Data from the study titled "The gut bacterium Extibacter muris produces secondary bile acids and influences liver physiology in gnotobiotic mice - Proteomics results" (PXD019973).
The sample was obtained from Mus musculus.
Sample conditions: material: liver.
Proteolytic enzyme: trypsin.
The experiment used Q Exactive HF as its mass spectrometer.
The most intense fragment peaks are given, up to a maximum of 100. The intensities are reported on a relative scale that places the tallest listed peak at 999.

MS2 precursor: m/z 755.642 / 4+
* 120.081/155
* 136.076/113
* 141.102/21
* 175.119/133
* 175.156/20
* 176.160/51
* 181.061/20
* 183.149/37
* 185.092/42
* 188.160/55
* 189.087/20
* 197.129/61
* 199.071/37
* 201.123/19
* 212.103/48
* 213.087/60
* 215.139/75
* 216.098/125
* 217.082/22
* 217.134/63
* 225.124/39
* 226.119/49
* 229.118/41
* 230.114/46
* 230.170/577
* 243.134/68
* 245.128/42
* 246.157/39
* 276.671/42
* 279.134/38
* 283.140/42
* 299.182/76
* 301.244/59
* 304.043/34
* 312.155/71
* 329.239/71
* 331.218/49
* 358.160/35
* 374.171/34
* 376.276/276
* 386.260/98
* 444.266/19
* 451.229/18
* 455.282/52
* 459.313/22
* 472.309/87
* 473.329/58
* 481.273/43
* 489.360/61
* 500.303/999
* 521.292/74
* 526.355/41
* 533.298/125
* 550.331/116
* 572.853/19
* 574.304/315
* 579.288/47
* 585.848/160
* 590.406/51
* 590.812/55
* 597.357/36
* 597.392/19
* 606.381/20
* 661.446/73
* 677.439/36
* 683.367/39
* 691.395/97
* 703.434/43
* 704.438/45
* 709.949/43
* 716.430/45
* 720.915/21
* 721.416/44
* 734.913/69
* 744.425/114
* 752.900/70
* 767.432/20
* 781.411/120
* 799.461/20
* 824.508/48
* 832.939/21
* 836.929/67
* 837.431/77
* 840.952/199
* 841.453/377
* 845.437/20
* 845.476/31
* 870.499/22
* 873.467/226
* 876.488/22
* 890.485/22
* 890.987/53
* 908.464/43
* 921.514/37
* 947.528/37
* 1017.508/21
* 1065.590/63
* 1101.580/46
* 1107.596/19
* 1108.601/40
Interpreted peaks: 175.12 y1 +R, 451.23 y3 +FE, 226.12 y3²⁺, 579.29 y4 +Q, 1065.59 y6 +K(tmt)E, 533.30 y6²⁺, 590.81 y7²⁺ +D, 752.90 y10²⁺ +PQV, 781.41 y11²⁺ +G, 845.44 y12²⁺ +Q, 1017.51 y15²⁺ +DTQ, 329.24 b1 +(tmt)-V, 386.26 b2 +G, 500.30 b3 +N, 597.36 b4 +P, 744.43 b5 +F, 873.47 b6 +E, 1101.58 b8 +LD, 836.93 y12-NH3²⁺, 301.24 a1, 472.31 a3, 716.43 a5, 845.48 a6, 283.14 internal-QGP, 358.16 internal-ELD, 374.17 internal-PFE, 120.08 imm F, 230.17 intact tag, 837.43 y12-NH3²⁺ isotope
ID: (tmt)-VGNPFELDTQQGPQVDK(tmt)EQFER [0.99]
Share of listed intensity explained: 45%
Cleavages seen: 16 of 21
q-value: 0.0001
Stretches of unproven order: T9-Q10, P13-V15, K17-E18, F20-E21